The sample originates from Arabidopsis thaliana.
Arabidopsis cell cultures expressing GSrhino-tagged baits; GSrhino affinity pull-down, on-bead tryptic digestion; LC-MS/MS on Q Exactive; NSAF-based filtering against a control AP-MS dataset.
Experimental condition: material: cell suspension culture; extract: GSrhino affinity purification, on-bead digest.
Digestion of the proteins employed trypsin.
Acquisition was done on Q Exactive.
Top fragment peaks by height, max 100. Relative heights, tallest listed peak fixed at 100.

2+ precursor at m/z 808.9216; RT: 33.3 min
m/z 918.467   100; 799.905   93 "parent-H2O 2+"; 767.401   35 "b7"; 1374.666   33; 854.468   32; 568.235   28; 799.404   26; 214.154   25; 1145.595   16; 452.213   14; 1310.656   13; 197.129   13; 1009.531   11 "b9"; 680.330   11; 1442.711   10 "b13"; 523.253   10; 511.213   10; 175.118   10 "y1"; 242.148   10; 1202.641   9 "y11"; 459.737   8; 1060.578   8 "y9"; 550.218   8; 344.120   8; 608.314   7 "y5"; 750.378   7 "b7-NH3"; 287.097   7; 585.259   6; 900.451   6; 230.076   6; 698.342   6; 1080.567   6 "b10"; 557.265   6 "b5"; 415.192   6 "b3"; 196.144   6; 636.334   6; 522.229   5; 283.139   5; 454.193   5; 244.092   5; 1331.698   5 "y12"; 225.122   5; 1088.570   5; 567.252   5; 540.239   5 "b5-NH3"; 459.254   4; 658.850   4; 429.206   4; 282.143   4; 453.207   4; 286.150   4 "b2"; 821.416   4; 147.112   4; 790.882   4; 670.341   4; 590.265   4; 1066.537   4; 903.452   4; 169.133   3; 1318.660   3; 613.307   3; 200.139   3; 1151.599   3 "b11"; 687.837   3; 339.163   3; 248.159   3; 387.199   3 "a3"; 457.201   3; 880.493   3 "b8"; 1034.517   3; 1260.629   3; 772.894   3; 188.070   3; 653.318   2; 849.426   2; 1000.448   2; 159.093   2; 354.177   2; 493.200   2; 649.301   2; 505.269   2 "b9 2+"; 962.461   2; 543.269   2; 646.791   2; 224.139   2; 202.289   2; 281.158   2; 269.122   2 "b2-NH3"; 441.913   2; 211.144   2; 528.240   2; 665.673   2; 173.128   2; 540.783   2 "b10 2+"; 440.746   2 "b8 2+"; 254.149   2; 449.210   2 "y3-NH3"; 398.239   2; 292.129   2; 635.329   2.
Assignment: REEAAPLIEAAYQR
Estimated confidence: 99%
Not ruled out: none close
Modified residues: none; Monoisotopic mass: 1615.8318 Da; Precursor error: -2.0 ppm; Explained intensity: 30%; Observed mass: 1615.829 Da; Residues the ladder does not order: R1-E2, P6-L7, Y12-Q13